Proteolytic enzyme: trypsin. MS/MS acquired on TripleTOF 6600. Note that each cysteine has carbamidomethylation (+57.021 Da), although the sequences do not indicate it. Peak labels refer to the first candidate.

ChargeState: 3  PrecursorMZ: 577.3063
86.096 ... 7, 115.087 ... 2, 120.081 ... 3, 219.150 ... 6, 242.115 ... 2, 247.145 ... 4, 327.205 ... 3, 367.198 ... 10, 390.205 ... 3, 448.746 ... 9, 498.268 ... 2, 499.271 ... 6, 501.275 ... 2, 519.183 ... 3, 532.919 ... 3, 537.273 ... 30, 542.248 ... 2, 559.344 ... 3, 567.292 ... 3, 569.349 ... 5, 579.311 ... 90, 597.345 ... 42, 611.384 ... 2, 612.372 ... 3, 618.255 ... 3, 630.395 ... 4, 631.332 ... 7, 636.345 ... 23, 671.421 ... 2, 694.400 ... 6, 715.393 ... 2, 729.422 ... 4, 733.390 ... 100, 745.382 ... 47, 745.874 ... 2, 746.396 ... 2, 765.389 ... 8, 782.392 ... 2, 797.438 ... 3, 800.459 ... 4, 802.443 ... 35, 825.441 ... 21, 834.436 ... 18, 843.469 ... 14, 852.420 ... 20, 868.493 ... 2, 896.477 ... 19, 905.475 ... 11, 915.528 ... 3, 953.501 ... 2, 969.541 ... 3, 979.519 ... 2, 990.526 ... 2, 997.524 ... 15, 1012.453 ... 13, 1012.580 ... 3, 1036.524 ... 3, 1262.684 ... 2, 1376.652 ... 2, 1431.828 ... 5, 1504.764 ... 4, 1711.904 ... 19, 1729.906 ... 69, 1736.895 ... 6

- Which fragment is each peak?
  y7 at 733.390, p at 1729.906, b6 at 597.345, y5 at 537.273, y6 at 636.345, b8 at 825.441, b9 at 896.477, y8 at 834.436, b10 at 997.524, y9 at 905.475, y7++ at 367.198, b9++ at 448.746, immonium L/I at 86.096, b7 at 694.400, b10++ at 499.271, int. VF-CO at 219.150, a6 at 569.349, int. VF at 247.145, y4 at 390.205, y10 at 1036.524, immonium F at 120.081, y11++ at 567.292, b5 at 498.268, b10-H2O at 979.519

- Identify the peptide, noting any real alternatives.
  NLRGGVPMATPVFDGAK (very high, 99%)

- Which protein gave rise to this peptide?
  DNA-directed RNA polymerase subunit beta (rpoB, Q3K5Y1), residues 1190 to 1206.

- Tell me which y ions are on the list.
  y4, y5, y6, y7, y8, y9, y10 and y11.

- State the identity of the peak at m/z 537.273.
  The ion at m/z 537.273 is y5, corresponding to the last 5 residues (FDGAK), charge 1+.

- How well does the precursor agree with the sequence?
  Theoretical m/z 577.3067; mass error -0.6 ppm.